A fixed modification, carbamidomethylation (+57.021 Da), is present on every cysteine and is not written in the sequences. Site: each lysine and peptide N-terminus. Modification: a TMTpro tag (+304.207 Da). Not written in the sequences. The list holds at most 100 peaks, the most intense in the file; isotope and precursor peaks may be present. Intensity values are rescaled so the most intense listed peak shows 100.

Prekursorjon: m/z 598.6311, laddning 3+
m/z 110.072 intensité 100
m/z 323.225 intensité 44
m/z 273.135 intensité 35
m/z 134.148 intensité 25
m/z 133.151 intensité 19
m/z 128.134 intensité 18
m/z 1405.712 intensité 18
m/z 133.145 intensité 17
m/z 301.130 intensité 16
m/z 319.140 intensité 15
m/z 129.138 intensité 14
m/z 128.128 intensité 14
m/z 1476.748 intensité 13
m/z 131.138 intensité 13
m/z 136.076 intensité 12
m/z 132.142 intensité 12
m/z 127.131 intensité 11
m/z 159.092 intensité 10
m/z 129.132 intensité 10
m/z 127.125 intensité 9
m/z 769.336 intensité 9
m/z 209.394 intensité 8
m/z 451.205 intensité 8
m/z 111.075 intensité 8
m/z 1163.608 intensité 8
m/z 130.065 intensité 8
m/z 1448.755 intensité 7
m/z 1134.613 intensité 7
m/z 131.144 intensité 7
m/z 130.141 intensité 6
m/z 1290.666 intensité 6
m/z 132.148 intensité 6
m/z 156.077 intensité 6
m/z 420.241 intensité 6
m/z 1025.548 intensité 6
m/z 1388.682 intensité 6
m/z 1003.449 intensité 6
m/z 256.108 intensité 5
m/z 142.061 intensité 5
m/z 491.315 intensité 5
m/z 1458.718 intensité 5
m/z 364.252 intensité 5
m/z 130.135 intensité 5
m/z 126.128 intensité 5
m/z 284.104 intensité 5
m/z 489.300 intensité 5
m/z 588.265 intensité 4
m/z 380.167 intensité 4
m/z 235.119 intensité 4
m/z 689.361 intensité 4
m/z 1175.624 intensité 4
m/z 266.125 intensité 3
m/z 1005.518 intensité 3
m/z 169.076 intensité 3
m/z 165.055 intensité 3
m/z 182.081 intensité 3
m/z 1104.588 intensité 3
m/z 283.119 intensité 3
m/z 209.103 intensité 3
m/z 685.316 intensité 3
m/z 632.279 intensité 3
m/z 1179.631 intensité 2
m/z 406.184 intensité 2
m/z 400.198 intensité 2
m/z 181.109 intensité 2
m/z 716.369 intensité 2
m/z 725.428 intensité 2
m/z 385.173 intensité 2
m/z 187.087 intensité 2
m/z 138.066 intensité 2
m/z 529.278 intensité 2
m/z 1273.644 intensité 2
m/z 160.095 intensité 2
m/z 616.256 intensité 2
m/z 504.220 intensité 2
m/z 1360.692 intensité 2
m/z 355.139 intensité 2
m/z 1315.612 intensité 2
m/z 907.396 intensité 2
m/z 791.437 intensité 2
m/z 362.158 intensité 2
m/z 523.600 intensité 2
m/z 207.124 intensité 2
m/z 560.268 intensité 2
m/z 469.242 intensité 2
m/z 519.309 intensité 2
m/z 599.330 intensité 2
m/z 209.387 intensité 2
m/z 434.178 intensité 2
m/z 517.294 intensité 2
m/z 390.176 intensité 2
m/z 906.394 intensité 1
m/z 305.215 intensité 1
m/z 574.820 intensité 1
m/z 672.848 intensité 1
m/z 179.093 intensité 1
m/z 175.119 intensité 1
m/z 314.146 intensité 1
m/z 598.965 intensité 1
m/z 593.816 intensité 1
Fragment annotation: y1 +Y at 182.081 | y2 +H at 319.140 | y3 +A at 390.176 | y4 +N at 504.220 | y5 +Q at 632.279 | y6 +H at 769.336 | y6++ at 385.173 | y7 +H at 906.394 | y8 +P at 1003.449 | b4 at 791.437 | b6 +PH at 1025.548 | b8 +HQ at 1290.666 | y2-H2O at 301.130 | b8-NH3 at 1273.644 | b10-NH3 at 1458.718 | internal QNA at 314.146 | internal HQN at 380.167 | internal HQNA at 451.205 | internal PHHQNA at 685.316 | immonium H at 110.072 | immonium Y at 136.076 | immonium W at 159.092 | cleaved tag at 305.215 | tag reporter at 126.128 | tag reporter at 127.125 | tag reporter at 127.131 | tag reporter at 128.128 | tag reporter at 128.134 | tag reporter at 129.132 | tag reporter at 129.138 | tag reporter at 130.135 | tag reporter at 130.141 | tag reporter at 131.138 | tag reporter at 131.144 | tag reporter at 132.142 | tag reporter at 132.148 | tag reporter at 133.145 | tag reporter at 133.151 | tag reporter at 134.148 | immonium H isotope at 111.075 | immonium W isotope at 160.095
Best match: NWVSPHHQNAHY, 0.99
Modified residues: only the fixed ones
Chemical formula: C75[13C]7H113N23[15N]2O21
Explained intensity: 59%
Bond coverage: 8 of 11
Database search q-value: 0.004
Protein's organism: Python bivittatus
Peptide ends: one end was not made by the enzyme
Residues the ladder does not order: N1-S4

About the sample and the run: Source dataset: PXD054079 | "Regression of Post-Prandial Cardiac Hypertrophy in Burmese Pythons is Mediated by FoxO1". The sample was sourced from Python bivittatus. Recorded for this sample: material: heart ventricle tissue; mixed: pooled feeding timepoints (TMT multiplex). Enzyme used for proteolysis: trypsin. The instrument in this experiment was Q Exactive HF-X. These are deconvoluted peaks, so an ion of higher charge, the precursor included, can appear at its 1+ m/z.